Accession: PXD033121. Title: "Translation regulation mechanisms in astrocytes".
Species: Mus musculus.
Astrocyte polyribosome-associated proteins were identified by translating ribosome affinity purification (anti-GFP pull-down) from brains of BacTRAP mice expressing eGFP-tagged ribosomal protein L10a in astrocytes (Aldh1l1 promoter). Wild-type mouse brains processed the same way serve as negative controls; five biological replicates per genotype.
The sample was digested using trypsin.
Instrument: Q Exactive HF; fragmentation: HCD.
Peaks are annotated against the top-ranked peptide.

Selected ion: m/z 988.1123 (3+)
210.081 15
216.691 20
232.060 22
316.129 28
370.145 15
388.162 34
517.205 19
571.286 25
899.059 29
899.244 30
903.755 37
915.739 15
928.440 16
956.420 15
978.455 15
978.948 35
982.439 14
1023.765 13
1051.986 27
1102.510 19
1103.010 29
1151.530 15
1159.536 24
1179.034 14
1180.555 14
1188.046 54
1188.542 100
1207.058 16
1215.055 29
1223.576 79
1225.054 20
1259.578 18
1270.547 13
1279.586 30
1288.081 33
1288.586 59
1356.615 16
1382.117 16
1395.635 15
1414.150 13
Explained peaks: 571.286 y4, 1395.635 y11, 978.455 y16++, 1051.986 y17++, 1102.510 y18++, 1159.536 y19++, 1188.046 y20++, 1223.576 y21++, 1288.081 y22++, 388.162 b3, 517.205 b4, 1179.034 y20-H2O++, 1215.055 y21-NH3++, 1279.586 y22-NH3++, 370.145 b3-H2O, 982.439 precursor-NH3+++, 316.129 int. WE, 1103.010 y18++ 13C, 1188.542 y20++ 13C, 1288.586 y22++ 13C
What it could be:
* SNWEAGNTFTC[+57.0215]SVLHEGLHNHHTE[+57.0215]K (confidence 0.15)
* SNWEAGNTFTC[+57.0215]SVLHEGLHNHH[+57.0215]TEK (confidence 0.10)
Too few site-determining ions to place the modification firmly.
Measured neutral mass: 2961.315 Da